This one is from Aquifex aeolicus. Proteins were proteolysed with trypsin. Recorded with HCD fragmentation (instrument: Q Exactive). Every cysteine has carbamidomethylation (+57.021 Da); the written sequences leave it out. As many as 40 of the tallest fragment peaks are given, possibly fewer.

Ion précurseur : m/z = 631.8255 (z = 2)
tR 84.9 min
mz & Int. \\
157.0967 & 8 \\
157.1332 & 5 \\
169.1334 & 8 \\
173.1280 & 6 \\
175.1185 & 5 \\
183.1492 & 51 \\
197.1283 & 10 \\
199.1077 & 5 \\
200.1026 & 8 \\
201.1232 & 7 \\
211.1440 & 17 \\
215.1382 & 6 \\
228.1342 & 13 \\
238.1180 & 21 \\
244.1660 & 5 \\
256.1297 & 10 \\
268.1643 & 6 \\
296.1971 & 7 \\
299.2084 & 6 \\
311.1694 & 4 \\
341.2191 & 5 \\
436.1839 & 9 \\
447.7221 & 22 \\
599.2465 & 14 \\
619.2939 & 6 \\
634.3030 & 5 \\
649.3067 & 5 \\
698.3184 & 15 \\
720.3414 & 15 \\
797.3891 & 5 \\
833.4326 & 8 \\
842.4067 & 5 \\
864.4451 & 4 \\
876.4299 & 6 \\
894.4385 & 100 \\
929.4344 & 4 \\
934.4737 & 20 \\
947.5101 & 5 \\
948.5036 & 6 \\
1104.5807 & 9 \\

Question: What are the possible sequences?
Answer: GTPIPVVYCEK
Probability correct: 99%

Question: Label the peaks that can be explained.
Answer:
436.18: y3
599.25: y4
698.32: y5
797.39: y6
894.44: y7
447.72: y7 2+
1104.58: y9
256.13: b3
876.43: y7-H2O
238.12: b3-H2O
228.13: a3
169.13: internal-PV-CO
183.15: internal-PI-CO
197.13: internal-PV
199.11: internal-TP
211.14: internal-PI
296.20: internal-PVV
619.29: internal-PVVYC

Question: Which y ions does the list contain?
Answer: y3, y4, y5, y6, y7 and y9.